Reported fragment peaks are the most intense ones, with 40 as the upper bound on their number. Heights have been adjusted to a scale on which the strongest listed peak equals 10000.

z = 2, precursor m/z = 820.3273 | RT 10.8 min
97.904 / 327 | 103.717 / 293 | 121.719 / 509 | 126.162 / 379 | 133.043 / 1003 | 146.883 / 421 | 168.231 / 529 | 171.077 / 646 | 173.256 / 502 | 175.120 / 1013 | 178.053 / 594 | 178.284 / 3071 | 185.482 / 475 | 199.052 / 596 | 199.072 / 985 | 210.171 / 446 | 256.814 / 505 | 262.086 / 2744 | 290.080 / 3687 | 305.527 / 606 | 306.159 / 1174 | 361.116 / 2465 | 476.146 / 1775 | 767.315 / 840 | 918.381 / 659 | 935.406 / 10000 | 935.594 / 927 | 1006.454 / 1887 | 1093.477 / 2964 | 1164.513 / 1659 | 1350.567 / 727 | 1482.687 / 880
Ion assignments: [(175.120, "y1"), (306.159, "y2"), (767.315, "y6"), (935.406, "y8"), (1006.454, "y9"), (1093.477, "y10"), (1164.513, "y11"), (1350.567, "y13"), (290.080, "b2"), (361.116, "b3"), (476.146, "b4"), (918.381, "y8-NH3"), (133.043, "a1"), (262.086, "a2")]
Hits: {"C[+57.0215]EADASAPATC[+57.0215]AEMR": 0.99}
Molecular formula: C62H102N20O26S3 | Backbone bonds with an ion: 9 of 14 | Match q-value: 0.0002 | Source protein: Agrin (AGRN, O00468) | Measured neutral mass: 1638.640 Da | Peptide ends: one end was not made by the enzyme

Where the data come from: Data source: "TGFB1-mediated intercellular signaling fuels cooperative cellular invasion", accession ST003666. The sample was sourced from Homo sapiens. The digest was prepared with trypsin. Spectra from Thermo Orbitrap Fusion Lumos Tribrid, fragmentation method HCD.